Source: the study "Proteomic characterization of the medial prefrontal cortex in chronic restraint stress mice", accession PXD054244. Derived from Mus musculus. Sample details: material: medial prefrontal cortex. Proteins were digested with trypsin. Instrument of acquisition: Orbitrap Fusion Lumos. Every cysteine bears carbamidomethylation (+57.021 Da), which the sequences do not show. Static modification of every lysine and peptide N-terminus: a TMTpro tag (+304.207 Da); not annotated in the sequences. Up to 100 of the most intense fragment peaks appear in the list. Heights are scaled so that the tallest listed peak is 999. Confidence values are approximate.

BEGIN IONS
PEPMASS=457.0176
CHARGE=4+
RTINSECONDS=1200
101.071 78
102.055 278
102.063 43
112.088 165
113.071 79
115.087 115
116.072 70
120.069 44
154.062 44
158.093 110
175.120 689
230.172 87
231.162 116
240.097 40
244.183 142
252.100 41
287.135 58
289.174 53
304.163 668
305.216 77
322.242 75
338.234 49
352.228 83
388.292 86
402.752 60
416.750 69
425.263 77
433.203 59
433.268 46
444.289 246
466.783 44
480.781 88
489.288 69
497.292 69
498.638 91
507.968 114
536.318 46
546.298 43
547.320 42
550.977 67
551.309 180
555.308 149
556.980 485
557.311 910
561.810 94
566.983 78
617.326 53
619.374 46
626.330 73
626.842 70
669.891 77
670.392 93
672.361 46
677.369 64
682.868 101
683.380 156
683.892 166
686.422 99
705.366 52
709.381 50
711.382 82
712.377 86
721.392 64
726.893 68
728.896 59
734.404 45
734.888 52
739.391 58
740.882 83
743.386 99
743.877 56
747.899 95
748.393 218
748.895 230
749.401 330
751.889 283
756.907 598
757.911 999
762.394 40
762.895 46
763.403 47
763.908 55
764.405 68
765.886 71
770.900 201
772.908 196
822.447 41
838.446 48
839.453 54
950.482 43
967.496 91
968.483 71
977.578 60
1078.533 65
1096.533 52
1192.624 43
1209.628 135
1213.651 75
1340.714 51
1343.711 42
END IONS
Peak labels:
175.120 → y1 +R
304.163 → y2 +E
433.203 → y3 +E
289.174 → y4+++ +K
497.292 → y5++ +Q
561.810 → y6++ +E
626.330 → y7++ +E
682.868 → y8++ +I
231.162 → b1++ +R
352.228 → b3++ +IE
416.750 → b4++ +E
480.781 → b5++ +Q
507.968 → b7+++ +KE
550.977 → b8+++ +E
158.093 → y1-NH3
287.135 → y2-NH3
617.326 → y7-H2O++
686.422 → b3-NH3
101.071 → imm. Q
102.055 → imm. E
112.088 → imm. R-NH3
305.216 → intact tag
Peptide: RIEEQKEER (prob. 99%)
Error: +3.4 ppm; Matched intensity: 26%; Species: Mus musculus; Measured neutral mass: 1824.041 Da